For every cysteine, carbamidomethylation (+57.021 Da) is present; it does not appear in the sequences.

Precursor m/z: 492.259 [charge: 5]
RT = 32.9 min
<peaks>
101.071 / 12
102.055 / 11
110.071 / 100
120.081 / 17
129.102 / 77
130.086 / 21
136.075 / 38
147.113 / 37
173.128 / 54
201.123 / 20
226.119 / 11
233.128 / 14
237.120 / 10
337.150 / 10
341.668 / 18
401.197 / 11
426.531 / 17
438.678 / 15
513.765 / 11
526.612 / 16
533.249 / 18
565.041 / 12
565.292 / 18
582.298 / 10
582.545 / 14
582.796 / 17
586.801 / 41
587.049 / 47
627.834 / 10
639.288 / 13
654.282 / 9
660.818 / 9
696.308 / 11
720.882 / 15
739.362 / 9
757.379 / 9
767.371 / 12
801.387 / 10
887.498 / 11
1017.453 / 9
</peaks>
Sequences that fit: {"LSGEKDHLHSVMVHLQQENKK": "90%"}
Chemical formula: C105H173N33O33S
Matched intensity: 49%
Taxon: Homo sapiens
Precursor neutral mass: 2456.259 Da
Order not fixed by the main ion series: L1-S2, G3-H7, S10-V11, M12-H14, L15-K20
Fragment annotation: 101.071: imm Q | 102.055: imm E | 110.071: imm H | 129.102: y1-H2O | 130.086: y1-NH3 | 147.113: y1 | 173.128: a2 | 201.123: b2 | 526.612: y13+++ | 627.834: y10++ | 720.882: y12++ | 757.379: y6-NH3 | 767.371: b7 | 887.498: y7

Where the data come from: Organism(s): Homo sapiens. Recorded for this sample: material: ejaculated spermatozoa. Enzymatic digestion was performed using trypsin. Tandem mass spectra were obtained by HCD.